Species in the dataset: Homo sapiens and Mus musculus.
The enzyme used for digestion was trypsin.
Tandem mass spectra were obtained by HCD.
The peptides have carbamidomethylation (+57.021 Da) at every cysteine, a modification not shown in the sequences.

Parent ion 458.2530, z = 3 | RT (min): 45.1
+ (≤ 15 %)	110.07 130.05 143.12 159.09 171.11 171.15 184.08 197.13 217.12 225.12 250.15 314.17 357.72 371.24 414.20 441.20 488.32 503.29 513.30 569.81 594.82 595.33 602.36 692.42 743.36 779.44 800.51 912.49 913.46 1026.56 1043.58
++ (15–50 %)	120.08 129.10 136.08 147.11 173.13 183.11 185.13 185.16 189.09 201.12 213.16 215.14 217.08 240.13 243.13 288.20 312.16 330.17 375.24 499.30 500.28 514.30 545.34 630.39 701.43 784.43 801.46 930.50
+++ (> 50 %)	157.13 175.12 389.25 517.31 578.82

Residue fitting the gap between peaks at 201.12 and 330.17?
That is a gap of 129.05, so it matches glutamate (E) (residue mass 129.04).

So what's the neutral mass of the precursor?
Mass (neutral) 1371.737 Da, computed as (m/z − 1.00728) × 3.

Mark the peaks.
175.12	y1
288.20	y2
389.25	y3
517.31	y4
630.39	y5
801.46	y7
930.50	y8
1043.58	y9
201.12	b2
330.17	b3
743.36	b7
371.24	y3-H2O
499.30	y4-H2O
500.28	y4-NH3
250.15	y4-H2O++
784.43	y7-NH3
912.49	y8-H2O
1026.56	y9-NH3
513.30	y9-H2O++
183.11	b2-H2O
312.16	b3-H2O
173.13	a2
189.09	SE-CO internal
197.13	TL-H2O internal
215.14	TL internal
217.08	SE internal
225.12	EL-H2O internal
243.13	EL internal
414.20	LEGN internal

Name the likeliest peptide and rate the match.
{"ISELEGNLQTLR": "firm"}

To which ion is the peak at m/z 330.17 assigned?
The ion at m/z 330.17 is b3, corresponding to the first 3 residues (ISE), charge 1+.

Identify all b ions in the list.
b2, b3 and b7.